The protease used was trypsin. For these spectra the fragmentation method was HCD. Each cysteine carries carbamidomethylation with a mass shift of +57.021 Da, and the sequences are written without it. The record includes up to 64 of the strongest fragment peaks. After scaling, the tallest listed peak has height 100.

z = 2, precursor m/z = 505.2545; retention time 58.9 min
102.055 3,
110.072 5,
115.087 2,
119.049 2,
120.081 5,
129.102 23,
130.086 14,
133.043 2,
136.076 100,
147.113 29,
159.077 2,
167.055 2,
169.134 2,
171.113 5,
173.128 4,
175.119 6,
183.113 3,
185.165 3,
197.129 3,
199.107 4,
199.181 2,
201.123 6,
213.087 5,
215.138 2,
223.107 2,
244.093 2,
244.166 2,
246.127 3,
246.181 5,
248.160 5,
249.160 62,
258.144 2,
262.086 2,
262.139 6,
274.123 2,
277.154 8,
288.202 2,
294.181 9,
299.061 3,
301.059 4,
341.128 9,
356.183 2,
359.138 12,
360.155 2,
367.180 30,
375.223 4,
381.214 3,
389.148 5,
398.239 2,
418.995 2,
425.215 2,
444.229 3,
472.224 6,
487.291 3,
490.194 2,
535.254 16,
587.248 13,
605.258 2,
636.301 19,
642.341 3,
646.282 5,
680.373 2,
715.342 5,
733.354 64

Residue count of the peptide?
8 residues in total.

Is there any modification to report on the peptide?
The answer is no.

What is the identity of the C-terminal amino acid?
K, lysine.

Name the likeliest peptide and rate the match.
YLPTCLDK, 0.99

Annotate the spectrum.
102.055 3 [?],
110.072 5 [?],
115.087 2 [?],
119.049 2 [?],
120.081 5 [?],
129.102 23 [y1-H2O],
130.086 14 [y1-NH3],
133.043 2 [imm(C(cam))],
136.076 100 [imm(Y)],
147.113 29 [y1],
159.077 2 [?],
167.055 2 [?],
169.134 2 [?],
171.113 5 [PT-CO internal],
173.128 4 [?],
175.119 6 [?],
183.113 3 [?],
185.165 3 [?],
197.129 3 [?],
199.107 4 [PT internal],
199.181 2 [?],
201.123 6 [?],
213.087 5 [?],
215.138 2 [?],
223.107 2 [?],
244.093 2 [?],
244.166 2 [?],
246.127 3 [CL-CO internal],
246.181 5 [?],
248.160 5 [?],
249.160 62 [a2],
258.144 2 [?],
262.086 2 [TC internal],
262.139 6 [y2],
274.123 2 [CL internal],
277.154 8 [b2],
288.202 2 [?],
294.181 9 [?],
299.061 3 [?],
301.059 4 [?],
341.128 9 [PTC-H2O internal],
356.183 2 [?],
359.138 12 [PTC internal],
360.155 2 [?],
367.180 30 [y6^2],
375.223 4 [y3],
381.214 3 [?],
389.148 5 [CLD internal],
398.239 2 [?],
418.995 2 [?],
425.215 2 [?],
444.229 3 [?],
472.224 6 [LPTC internal],
487.291 3 [?],
490.194 2 [TCLD internal],
535.254 16 [y4],
587.248 13 [PTCLD internal],
605.258 2 [?],
636.301 19 [y5],
642.341 3 [?],
646.282 5 [?],
680.373 2 [?],
715.342 5 [y6-H2O],
733.354 64 [y6]

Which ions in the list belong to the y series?
y1, y2, y3, y4, y5 and y6.

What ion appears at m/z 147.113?
You are looking at y1 at m/z 147.113, which corresponds to the last residue (K), charge 1+.

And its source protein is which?
Dynein axonemal heavy chain 17 (DNAH17, Q9UFH2), residues 2298 to 2305.

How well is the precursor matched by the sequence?
The calculated value is m/z 505.2548, and the resulting error is -0.6 ppm.